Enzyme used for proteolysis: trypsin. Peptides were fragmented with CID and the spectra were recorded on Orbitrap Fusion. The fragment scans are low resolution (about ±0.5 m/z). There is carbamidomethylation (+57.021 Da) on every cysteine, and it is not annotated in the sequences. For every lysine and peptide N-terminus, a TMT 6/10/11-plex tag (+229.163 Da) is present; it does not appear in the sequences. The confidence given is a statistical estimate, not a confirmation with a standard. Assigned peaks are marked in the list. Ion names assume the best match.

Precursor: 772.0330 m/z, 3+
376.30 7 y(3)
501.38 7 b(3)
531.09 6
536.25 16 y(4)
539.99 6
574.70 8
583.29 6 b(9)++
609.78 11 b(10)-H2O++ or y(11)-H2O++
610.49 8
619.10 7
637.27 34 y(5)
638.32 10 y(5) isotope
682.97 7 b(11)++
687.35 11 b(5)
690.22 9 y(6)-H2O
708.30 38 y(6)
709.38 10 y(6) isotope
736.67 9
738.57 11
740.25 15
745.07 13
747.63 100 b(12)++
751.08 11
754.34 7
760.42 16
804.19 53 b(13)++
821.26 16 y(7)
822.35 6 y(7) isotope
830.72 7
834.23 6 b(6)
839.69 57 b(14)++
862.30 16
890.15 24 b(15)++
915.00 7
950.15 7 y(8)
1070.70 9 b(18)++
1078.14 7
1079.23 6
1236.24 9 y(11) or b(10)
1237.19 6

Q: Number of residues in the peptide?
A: Residue count: 19.

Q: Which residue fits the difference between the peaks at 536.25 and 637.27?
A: The residue matching the gap of 101.02 is threonine (T), residue mass 101.05.

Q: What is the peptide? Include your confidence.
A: GTLSVM[Oxidation]EDSAQEIATCNSR 99%

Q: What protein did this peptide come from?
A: Basal cell adhesion molecule (BCAM, P50895), residues 157 to 175.